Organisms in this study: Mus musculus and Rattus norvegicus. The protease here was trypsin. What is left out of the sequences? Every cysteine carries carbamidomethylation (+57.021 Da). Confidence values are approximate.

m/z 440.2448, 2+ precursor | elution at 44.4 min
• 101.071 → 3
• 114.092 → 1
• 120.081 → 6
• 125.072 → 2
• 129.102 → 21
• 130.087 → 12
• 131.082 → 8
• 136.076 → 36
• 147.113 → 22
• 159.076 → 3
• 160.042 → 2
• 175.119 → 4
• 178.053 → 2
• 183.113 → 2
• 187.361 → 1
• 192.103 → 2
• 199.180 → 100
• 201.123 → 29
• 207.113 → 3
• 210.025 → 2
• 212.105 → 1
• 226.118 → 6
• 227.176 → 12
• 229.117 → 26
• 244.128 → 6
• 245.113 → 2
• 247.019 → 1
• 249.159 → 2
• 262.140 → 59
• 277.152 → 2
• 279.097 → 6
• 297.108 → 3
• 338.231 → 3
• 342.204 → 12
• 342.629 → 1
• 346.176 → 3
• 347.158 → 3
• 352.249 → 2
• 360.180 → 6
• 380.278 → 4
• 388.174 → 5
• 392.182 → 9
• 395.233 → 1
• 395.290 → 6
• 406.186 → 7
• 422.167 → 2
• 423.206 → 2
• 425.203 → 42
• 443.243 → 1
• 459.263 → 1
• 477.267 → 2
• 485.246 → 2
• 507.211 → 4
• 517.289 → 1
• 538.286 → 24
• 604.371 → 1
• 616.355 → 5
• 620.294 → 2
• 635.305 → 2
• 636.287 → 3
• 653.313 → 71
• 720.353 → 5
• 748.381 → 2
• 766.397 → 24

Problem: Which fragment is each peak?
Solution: 147.113 y1 +K | 262.140 y2 +D | 425.203 y3 +Y | 538.286 y4 +L | 653.313 y5 +D | 766.397 y6 +L | 227.176 b2 +LL | 342.204 b3 +D | 129.102 y1-H2O | 130.087 y1-NH3 | 244.128 y2-H2O | 245.113 y2-NH3 | 635.305 y5-H2O | 636.287 y5-NH3 | 748.381 y6-H2O | 199.180 a2 | 201.123 internal LD-CO | 229.117 internal LD | 249.159 internal LY-CO | 277.152 internal LY | 279.097 internal YD | 392.182 internal DLY | 507.211 internal DLYD | 136.076 imm Y

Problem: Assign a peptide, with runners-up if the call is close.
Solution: LLDLYDK
ID confidence: 99%
Other contenders: -

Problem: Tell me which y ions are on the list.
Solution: y1, y2, y3, y4, y5 and y6.

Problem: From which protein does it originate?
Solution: Peripheral plasma membrane protein CASK (Cask, O70589, Mus musculus), residues 383 to 389; number of other genes with the same peptide: 1.

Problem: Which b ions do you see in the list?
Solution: b2 and b3.

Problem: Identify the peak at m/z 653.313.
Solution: The peak at m/z 653.313 is the ion y5, which here means the last 5 residues (DLYDK), charge 1+.